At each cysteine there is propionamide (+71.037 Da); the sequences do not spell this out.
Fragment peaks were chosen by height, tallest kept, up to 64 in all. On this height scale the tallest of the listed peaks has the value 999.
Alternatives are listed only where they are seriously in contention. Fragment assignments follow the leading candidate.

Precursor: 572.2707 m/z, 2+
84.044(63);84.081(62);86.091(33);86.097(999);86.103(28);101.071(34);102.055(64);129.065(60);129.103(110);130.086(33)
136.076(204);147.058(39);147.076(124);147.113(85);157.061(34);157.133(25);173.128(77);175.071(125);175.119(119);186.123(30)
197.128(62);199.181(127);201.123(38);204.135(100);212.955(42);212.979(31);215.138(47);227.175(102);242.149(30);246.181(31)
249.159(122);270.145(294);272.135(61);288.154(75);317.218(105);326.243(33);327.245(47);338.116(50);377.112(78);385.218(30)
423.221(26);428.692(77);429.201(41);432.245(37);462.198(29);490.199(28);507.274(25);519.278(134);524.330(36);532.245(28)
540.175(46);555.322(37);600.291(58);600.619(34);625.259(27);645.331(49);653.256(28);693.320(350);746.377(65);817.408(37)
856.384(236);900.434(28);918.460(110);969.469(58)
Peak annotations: {"y1 +K": 147.113, "y2 +G": 204.135, "y3 +I": 317.218, "y4 +D": 432.245, "y5 +S": 519.278, "y6 +C": 693.320, "y7 +Y": 856.384, "y7^2": 428.692, "y8 +L": 969.469, "b2 +SS": 175.071, "b3 +L": 288.154, "b5 +YC": 625.259, "y1-18": 129.103, "y1-17": 130.086, "y2-18": 186.123, "b2-18": 157.061, "b3-18": 270.145, "a2": 147.076, "int. SL-28": 173.128, "int. SL": 201.123, "int. YC": 338.116, "int. CSD": 377.112, "int. CSDI": 490.199, "int. YCSD": 540.175, "K-17 immonium": 84.081, "L/I immonium": 86.097, "Y immonium": 136.076}
Likeliest peptide: SSLYCSDIGK (high)
Formula: C48H78N12O18S
Theoretical neutral mass: 1142.5278 Da
Mass error: -0.8 ppm
Backbone bonds with an ion: 8 of 9
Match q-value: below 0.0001
From protein: 2-oxoadipate dehydrogenase complex component E1 (DHTKD1, A0A3Q1M6S6)
Protein positions: 380-389
Protein's organism: Bos taurus
Probable co-eluting peptide: ILTATIENNR [z=2] - y1 175.119, b2 227.175, y4 532.245, y5 645.331, y6 746.377, y8 918.460

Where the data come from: Sample source (organism): Bos taurus. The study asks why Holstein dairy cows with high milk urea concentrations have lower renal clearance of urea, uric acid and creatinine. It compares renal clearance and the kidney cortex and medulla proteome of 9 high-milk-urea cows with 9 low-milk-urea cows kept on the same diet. Conditions of this sample: strain: German Holstein; material: kidney cortex and medulla; medium: total mixed ration, 15% crude protein. Digestion protease: trypsin. Spectrometer: Q Exactive HF.